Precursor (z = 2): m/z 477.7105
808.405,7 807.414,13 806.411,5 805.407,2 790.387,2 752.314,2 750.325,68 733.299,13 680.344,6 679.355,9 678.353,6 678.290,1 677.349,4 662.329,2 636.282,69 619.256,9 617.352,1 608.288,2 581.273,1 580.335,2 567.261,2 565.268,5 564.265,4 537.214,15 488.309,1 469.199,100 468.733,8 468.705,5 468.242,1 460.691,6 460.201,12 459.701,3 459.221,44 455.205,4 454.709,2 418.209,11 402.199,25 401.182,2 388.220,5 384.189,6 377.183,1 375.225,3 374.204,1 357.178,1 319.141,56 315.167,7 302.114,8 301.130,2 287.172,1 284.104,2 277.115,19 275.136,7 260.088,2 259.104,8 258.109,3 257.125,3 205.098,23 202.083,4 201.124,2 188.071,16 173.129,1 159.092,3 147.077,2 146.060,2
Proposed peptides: {"VC(cam)NYVNW": "probable, 90%"}
Modifications: carbamidomethylation on C2; Matched intensity: 59%; Cleavages seen: 4 of 6; Protein match: Trypsin (P00761); Protein's organism: Sus scrofa; Precursor neutral mass: 953.406 Da; Peptide ends: one end was not made by the enzyme; Residues the ladder does not order: V1-N3
Assignments: 469.199 p-NH3++, 636.282 b5, 750.325 b6, 319.141 y2, 205.098 y1, 537.214 b4, 733.299 b6-NH3, 418.209 y3, 619.256 b5-NH3, 302.114 y2-NH3, 468.705 p-H2O++, 159.092 imm W, 301.130 y2-H2O, 608.288 a5, 401.182 y3-NH3, 377.183 int. NYV, 678.290 y5-NH3, 581.273 y4

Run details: The sample analysed here came from Staphylococcus aureus. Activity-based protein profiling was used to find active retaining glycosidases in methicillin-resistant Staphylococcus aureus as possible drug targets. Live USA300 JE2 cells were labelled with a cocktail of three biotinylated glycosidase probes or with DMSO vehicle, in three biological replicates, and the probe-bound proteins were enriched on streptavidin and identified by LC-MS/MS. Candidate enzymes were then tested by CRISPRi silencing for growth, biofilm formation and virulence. Conditions of this sample: strain: USA300 JE2; material: cells; medium: tryptic soy agar with 100 mM MgCl2; time: 24 h growth; extract: streptavidin enrichment of probe-labelled proteins. Digested with trypsin. The measurements used LTQ Orbitrap as the mass spectrometer and CID for fragmentation.